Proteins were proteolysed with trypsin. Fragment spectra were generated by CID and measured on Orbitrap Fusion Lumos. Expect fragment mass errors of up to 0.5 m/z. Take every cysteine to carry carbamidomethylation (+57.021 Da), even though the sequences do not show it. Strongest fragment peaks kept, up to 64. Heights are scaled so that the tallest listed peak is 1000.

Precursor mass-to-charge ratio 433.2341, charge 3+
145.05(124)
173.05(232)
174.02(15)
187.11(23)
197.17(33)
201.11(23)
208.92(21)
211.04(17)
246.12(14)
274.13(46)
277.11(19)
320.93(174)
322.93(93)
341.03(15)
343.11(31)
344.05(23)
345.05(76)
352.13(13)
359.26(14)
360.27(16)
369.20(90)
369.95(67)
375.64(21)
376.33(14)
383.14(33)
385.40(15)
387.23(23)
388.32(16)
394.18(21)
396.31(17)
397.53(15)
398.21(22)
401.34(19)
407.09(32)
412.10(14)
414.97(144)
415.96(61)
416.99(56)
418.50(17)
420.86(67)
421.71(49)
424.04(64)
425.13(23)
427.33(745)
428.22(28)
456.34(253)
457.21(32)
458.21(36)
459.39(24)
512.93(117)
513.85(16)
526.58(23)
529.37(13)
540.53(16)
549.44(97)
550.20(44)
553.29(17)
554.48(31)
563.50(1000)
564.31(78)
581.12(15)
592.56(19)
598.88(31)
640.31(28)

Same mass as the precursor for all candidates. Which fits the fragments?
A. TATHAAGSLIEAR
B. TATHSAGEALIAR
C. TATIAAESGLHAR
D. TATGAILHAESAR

C, namely TATIAAESGLHAR. b and y ions matched to peaks: 11 for A, 8 for B, 18 for C and 9 for D.

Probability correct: 99%
Peak identities: 145.05 (a2) | 173.05 (b2) | 274.13 (b3) | 320.93 (y6++ or b7-H2O++) | 369.20 (b4-H2O) | 383.14 (y3) | 387.23 (b4) | 420.86 (y8++) | 427.33 (parent-H2O+++) | 456.34 (y9++) | 512.93 (y10++) | 563.50 (y11++) | 598.88 (y12++)